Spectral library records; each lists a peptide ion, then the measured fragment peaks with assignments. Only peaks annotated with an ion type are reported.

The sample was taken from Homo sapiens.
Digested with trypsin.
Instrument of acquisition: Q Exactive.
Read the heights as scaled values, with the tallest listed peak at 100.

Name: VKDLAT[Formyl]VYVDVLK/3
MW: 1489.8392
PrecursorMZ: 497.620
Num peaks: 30
129.102 53 y1-H2O
130.086 16 y1-NH3
136.076 100 Imm-Y
147.113 29 y1
187.108 5 VD-CO internal
201.123 8 DL-CO internal
215.103 9 VD internal
228.170 3 b2
229.117 7 DL internal
235.144 18 VY-CO internal
242.186 3 y2-H2O
260.196 25 y2
263.139 8 VY internal
300.156 5 DLA internal
314.171 13 LAT[Formyl] internal
328.187 4 DVL internal
343.200 6 b3
359.266 13 y3
369.212 4 b7-H2O²⁺
378.166 20 YVD internal
428.251 4 KDLA internal
474.293 29 y4
477.233 9 VYVD internal
491.247 4 T[Formyl]VYV internal
527.320 5 b5
573.360 35 y5
656.361 6 b6
736.423 45 y6
755.426 3 b7
835.488 4 y7
Posterior probability: 0.90